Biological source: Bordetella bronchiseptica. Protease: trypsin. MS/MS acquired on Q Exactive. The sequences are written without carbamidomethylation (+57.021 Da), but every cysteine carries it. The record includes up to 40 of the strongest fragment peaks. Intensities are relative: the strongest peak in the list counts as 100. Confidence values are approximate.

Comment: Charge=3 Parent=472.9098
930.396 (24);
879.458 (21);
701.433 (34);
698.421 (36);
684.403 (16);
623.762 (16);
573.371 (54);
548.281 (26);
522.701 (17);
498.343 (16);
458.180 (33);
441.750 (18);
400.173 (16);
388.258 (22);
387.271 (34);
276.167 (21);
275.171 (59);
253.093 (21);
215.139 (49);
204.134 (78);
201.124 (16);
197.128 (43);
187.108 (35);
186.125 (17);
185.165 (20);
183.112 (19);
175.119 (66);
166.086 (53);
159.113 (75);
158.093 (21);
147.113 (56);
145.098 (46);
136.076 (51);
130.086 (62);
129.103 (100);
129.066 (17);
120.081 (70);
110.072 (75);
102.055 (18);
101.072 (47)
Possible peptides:
#1 VSVDHGTAFDIAGK | very likely
Chemical formula: C62H97N17O21; Calculated mass: 1415.7045 Da; Matched intensity: 44%; From protein: D-threonate 4-phosphate dehydrogenase (pdxA2, A0A0H3LQK8); Taxon: Bordetella bronchiseptica; Order taken from the database: V1-S2, V3-H5, G6-D10
Annotated peaks: 129.103 is y1-H2O; 204.134 is y2; 110.072 is immonium H; 159.113 is a2; 120.081 is immonium F; 130.086 is y1-NH3; 275.171 is y3; 147.113 is y1; 187.108 is b2; 388.258 is y4; 879.458 is y9; 186.125 is y2-H2O